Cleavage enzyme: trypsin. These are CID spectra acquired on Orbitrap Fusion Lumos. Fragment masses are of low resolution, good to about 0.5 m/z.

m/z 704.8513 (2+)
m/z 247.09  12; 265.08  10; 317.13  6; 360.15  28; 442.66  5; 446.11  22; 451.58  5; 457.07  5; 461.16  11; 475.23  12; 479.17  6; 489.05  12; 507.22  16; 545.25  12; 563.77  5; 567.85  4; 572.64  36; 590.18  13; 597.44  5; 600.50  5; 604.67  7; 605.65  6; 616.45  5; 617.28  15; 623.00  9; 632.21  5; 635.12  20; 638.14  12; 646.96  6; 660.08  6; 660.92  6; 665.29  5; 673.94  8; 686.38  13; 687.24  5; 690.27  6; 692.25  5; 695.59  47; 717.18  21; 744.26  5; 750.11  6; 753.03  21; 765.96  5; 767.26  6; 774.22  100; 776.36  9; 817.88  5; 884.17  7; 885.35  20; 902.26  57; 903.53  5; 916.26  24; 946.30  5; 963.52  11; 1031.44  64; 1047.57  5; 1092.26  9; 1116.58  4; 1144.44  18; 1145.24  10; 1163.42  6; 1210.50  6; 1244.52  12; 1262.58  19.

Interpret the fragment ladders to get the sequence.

The precursor ion (m/z 704.8513, charge 2+) has a neutral mass of 1407.688 Da.

With water plus a proton (19.018) as the starting point, the y ladder from the C-terminus reads:
y? 317.13: +298.11 = a gap, left open
y? 446.11: +128.98 = E
y? 545.25: +99.14 = V
y? 660.08: +114.83 = D
y? 717.18: +57.10 = G
y? 774.22: +57.04 = G
y? 902.26: +128.04 = K/Q
y? 1031.44: +129.18 = E
y? 1144.44: +113.00 = L/I
From the last y ion up to MH+: 264.26 = a gap, perhaps T + Y

b ions: N-terminus first, starting mass one proton (1.007):
b2 265.08: +264.07 = a gap, perhaps T + Y
b4 507.22: +242.14 = a gap, perhaps E + L/I, or K/Q + N
b5 635.12: +127.90 = K/Q
b6 692.25: +57.13 = G
b? 963.52: +271.27 = a gap, perhaps D + R
b? 1092.26: +128.74 = E
b? 1163.42: +71.16 = A
b? 1262.58: +99.16 = V
Gap from the last b ion to MH+ - H2O: 128.10 = K/Q

Together the steps give (264.07 Da)LE(K/Q)GGDVEAV(K/Q), with each open stretch written as its mass. Read L as L or I.

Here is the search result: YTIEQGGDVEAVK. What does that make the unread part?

264.07: YT, 264.111 by calculation
The whole peptide comes to 1407.688 Da, against 1407.688 measured.

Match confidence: 99%
Peak identities: 247.09 (b2-H2O+) | 265.08 (b2+) | 317.13 (y3+) | 360.15 (b3-H2O+) | 446.11 (y4+) | 451.58 (y9++) | 479.17 (a4+) | 489.05 (b4-H2O+) | 507.22 (b4+) | 545.25 (y5+) | 572.64 (y11++) | 617.28 (b5-H2O+) | 635.12 (b5+) | 660.08 (y6+) | 692.25 (b6+) | 695.59 (prec-H2O++) | 717.18 (y7+) | 774.22 (y8+) | 884.17 (y9-H2O+) | 885.35 (y9-NH3+) | 902.26 (y9+) | 946.30 (b9-NH3+) | 963.52 (b9+) | 1031.44 (y10+) | 1092.26 (b10+) | 1144.44 (y11+) | 1145.24 (y11+ isotope) | 1163.42 (b11+) | 1244.52 (b12-H2O+) | 1262.58 (b12+)